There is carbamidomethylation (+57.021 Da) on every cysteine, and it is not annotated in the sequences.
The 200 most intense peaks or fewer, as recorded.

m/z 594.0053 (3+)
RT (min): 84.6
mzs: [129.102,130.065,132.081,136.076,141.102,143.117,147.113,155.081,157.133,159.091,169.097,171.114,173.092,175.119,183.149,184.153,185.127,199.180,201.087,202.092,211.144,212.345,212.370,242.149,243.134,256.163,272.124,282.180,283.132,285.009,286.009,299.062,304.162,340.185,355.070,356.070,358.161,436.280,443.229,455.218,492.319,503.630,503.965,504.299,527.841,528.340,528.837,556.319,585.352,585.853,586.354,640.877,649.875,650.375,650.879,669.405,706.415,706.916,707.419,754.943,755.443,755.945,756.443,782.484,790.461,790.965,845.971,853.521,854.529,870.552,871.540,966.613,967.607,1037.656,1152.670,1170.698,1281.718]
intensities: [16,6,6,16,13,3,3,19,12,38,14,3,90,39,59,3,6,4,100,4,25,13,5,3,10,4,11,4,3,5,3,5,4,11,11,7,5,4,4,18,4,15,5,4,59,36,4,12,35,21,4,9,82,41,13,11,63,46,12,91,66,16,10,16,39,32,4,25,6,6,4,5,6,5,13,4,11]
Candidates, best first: {"AEAPLEDALALLIRER": 0.99}
Formula: C78H134N22O25 | Theoretical neutral mass: 1778.9890 Da | Precursor error: +2.8 ppm | Share of listed intensity explained: 85% | Protein match: Cobaltochelatase subunit CobT (SAMN04488557_3144, A0A1I7NS18) | Position in protein: 142-157 | Order taken from the database: A1-E2, A10-R14
Ion assignments:
| m/z | ion |
|---|---|
| 141.10 | int(AP-CO) |
| 157.13 | int(AL-CO) |
| 169.10 | int(AP) |
| 173.09 | a2 |
| 175.12 | y1 |
| 183.15 | int(PL-CO) |
| 184.15 | int(PL-CO) isotope |
| 185.13 | int(AL) |
| 201.09 | b2 |
| 202.09 | b2 isotope |
| 211.14 | int(PL) |
| 243.13 | int(LE) |
| 256.16 | int(ALA) |
| 272.12 | b3 |
| 282.18 | int(APL) |
| 304.16 | y2 |
| 340.19 | int(PLE) |
| 358.16 | int(LED) |
| 492.32 | y8²⁺ |
| 503.63 | y13³⁺ |
| 503.97 | y13³⁺ isotope |
| 504.30 | y13³⁺ 2nd isotope |
| 527.84 | y9²⁺ |
| 528.34 | y9²⁺ isotope |
| 528.84 | y9²⁺ 2nd isotope |
| 556.32 | y4-NH3 |
| 585.35 | y10²⁺ |
| 585.85 | y10²⁺ isotope |
| 586.35 | y10²⁺ 2nd isotope |
| 649.88 | y11²⁺ |
| 650.38 | y11²⁺ isotope |
| 650.88 | y11²⁺ 2nd isotope |
| 669.41 | y5-NH3 |
| 706.42 | y12²⁺ |
| 706.92 | y12²⁺ isotope |
| 707.42 | y12²⁺ 2nd isotope |
| 754.94 | y13²⁺ |
| 755.44 | y13²⁺ isotope |
| 755.95 | y13²⁺ 2nd isotope |
| 756.44 | y13²⁺ 3rd isotope |
| 782.48 | y6-NH3 |
| 790.46 | y14²⁺ |
| 790.97 | y14²⁺ isotope |
| 845.97 | y15-H2O²⁺ |
| 853.52 | y7-NH3 |
| 854.53 | y7-NH3 isotope |
| 870.55 | y7 |
| 966.61 | y8-NH3 |
| 1152.67 | y10-NH3 |
| 1281.72 | y11-NH3 |

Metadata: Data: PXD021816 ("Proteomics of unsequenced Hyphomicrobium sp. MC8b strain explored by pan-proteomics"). Organism: Hyphomicrobium sp. MC8b. The sample: strain: MC8b; material: cells; medium: mineral minimal medium; time: exponential phase; genome: PRJEB40967. Protease used: trypsin. Run on Q Exactive HF.